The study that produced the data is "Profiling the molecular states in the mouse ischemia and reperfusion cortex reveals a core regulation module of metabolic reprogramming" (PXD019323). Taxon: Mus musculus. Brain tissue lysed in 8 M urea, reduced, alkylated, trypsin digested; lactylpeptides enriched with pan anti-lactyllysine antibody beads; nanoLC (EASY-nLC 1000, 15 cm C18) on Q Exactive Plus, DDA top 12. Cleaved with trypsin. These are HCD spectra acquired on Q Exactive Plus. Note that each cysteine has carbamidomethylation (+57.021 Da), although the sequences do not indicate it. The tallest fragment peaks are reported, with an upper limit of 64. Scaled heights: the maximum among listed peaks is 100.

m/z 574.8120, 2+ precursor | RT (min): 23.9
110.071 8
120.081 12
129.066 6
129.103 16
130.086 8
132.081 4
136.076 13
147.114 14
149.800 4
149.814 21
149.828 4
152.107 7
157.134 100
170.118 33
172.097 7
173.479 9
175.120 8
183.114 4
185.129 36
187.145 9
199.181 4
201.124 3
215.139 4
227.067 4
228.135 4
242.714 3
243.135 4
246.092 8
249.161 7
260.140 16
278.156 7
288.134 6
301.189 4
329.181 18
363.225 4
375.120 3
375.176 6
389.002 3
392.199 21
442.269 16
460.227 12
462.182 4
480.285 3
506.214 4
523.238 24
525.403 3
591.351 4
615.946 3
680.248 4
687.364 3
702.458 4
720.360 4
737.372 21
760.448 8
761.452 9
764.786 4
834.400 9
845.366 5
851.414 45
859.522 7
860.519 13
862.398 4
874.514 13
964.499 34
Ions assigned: {"147.114": "y1", "278.156": "y2", "392.199": "y3", "523.238": "y4", "737.372": "y5", "851.414": "y6", "964.499": "y7", "185.129": "b2", "129.103": "y1-H2O", "130.086": "y1-NH3", "506.214": "y4-NH3", "157.134": "a2", "228.135": "int. IN", "246.092": "int. MN", "301.189": "int. NK[+86.0368]-CO", "329.181": "int. NK[+86.0368]", "442.269": "int. INK[+86.0368]", "460.227": "int. NK[+86.0368]M"}
Match: AIINK[+86.0368]MNMK
ID confidence: 90%
Other possibilities: -
Modifications: hydroxyisobutyrylation on K5 | Chemical formula: C49H89N13O14S2 | Error: +0.1 ppm | Intensity explained: 55% | Bonds covered: 7 of 8 | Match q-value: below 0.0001 | From protein: Medium-chain acyl-CoA ligase ACSF2, mitochondrial (Acsf2, Q8VCW8) | Order taken from the database: A1-I2